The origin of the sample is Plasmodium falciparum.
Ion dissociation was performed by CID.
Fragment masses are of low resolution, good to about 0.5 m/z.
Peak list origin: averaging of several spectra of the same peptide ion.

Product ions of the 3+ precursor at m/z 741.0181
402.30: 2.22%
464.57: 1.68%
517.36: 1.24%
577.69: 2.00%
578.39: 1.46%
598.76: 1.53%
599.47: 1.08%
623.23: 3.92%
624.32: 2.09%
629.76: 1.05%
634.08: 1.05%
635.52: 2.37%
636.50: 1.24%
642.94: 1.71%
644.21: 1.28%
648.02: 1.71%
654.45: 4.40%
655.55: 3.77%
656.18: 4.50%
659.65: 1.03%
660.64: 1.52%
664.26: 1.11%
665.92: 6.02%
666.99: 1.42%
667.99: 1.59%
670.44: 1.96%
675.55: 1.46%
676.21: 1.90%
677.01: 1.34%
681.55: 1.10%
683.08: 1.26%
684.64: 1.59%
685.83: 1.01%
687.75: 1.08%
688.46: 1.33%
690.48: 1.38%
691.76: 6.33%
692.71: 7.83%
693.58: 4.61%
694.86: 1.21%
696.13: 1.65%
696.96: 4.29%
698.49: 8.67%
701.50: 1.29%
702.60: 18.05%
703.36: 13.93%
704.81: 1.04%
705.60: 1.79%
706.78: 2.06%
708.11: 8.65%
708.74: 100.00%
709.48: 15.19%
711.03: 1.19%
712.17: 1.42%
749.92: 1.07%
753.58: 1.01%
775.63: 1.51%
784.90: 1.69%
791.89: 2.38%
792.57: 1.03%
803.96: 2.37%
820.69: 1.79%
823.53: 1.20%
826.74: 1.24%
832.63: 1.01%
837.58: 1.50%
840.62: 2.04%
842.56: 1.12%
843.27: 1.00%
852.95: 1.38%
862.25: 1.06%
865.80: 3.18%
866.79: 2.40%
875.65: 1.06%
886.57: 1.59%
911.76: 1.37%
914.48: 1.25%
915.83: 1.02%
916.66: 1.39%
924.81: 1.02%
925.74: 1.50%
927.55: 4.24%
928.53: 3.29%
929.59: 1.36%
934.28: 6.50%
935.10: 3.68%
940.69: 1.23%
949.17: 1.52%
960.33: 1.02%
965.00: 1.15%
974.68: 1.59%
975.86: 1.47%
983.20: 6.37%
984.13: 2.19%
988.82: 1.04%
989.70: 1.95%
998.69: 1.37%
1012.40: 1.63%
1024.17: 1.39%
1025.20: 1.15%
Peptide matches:
#1 KKHFT[Phospho]DDDNISSVHDVKR - 0.99
Molecular formula: C91H146N29O34P
Residues whose order the peaks leave open: H3-D7, D8-I10, S11-V13, H14-D15, V16-R18
Ion assignments: 402.30 = y3+; 654.45 = y5+; 927.55 = y8+; 635.52 = y11++; 983.20 = y16++; 698.49 = y17+++; 791.89 = y14-H3PO4++; 803.96 = b14-H3PO4++; 708.74 = prec-H3PO4+++